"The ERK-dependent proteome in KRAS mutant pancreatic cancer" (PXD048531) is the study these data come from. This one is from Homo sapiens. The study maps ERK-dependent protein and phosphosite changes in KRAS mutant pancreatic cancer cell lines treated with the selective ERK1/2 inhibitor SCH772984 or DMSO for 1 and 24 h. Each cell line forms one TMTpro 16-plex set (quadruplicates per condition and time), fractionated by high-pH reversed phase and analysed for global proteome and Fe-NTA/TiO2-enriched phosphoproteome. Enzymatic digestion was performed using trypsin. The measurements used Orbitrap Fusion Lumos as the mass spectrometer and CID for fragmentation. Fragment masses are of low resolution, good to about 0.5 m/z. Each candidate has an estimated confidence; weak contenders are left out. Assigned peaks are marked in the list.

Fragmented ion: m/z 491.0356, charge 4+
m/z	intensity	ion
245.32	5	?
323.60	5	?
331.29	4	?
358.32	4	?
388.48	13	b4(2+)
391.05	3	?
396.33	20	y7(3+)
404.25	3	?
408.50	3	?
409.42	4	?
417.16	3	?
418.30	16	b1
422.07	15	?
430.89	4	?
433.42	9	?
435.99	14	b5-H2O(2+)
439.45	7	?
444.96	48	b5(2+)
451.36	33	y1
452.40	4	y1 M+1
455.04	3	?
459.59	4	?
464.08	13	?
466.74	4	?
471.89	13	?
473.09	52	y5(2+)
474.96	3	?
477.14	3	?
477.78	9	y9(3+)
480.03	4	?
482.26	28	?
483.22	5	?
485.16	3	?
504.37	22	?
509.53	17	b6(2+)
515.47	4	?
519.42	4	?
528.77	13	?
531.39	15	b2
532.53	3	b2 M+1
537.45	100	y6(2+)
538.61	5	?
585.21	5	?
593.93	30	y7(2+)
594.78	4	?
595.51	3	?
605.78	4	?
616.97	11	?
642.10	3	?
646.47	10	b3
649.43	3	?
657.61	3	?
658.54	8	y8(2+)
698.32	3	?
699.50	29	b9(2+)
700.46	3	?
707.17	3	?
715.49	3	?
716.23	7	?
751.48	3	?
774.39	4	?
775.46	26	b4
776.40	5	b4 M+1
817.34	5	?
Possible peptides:
1) [TMTpro]-ILDEIEEHNIK[TMTpro] [very strong]
Elemental formula: C75[13C]14H147N17[15N]4O27
Monoisotopic mass: 1960.1126 Da
Mass error: +0.3 ppm
Species: Homo sapiens
Neutral mass: 1960.113 Da
Order taken from the database: E7-N9